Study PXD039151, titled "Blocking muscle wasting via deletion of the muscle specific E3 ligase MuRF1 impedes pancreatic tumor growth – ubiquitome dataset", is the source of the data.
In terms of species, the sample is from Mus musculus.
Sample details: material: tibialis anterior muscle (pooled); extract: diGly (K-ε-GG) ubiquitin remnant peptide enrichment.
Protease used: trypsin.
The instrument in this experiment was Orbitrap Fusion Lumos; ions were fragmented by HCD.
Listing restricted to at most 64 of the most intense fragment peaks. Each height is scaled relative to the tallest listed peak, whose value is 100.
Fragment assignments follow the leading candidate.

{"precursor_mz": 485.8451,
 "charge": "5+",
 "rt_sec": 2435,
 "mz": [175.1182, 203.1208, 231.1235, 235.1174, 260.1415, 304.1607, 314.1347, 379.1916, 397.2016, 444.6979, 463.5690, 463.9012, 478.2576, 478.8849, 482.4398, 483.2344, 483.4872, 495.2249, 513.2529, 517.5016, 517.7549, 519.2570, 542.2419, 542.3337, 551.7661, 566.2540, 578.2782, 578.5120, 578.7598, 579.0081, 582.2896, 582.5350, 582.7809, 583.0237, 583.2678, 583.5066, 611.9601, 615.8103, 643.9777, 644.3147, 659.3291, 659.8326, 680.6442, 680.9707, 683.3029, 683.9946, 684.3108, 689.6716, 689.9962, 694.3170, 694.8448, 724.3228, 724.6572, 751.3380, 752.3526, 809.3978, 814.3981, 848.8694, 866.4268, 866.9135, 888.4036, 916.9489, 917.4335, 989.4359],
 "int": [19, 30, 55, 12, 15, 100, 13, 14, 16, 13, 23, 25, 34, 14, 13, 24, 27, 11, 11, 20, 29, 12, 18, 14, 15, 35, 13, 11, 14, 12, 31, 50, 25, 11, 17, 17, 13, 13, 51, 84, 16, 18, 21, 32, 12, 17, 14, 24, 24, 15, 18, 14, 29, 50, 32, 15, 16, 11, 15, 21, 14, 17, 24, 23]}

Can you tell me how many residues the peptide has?
Its length is 21 residues.

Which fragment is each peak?
y1 175.1182 | a2 203.1208 | HP internal 235.1174 | MK internal 260.1415 | y2 304.1607 | PTD internal 314.1347 | MKH internal 397.2016 | y7 2+ 444.6979 | y12 3+ 463.5690 | y12 3+ 13C 463.9012 | b4-H2O 478.2576 | parent-NH3 5+ 482.4398 | y8 2+ 495.2249 | b9 2+ 519.2570 | PTDLD internal 542.2419 | y9 2+ 551.7661 | y4 566.2540 | y10 2+ 615.8103 | y17 3+ 643.9777 | y17 3+ 13C 644.3147 | y11 2+ 659.3291 | y11 2+ 13C 659.8326 | y18 3+ 689.6716 | y5 694.3170 | y12 2+ 694.8448 | y6 751.3380 | y13 2+ 752.3526 | b7 809.3978 | y15 2+ 866.4268 | y7 888.4036 | y16 2+ 916.9489 | y8 989.4359

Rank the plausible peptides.
VMKHPTDLDASKITHGQFDER, 99%

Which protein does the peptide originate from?
Creatine kinase S-type, mitochondrial (Ckmt2, Q6P8J7), residues 138 to 158.

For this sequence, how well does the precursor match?
Using the theoretical m/z of 485.8444, one obtains an error of +1.5 ppm.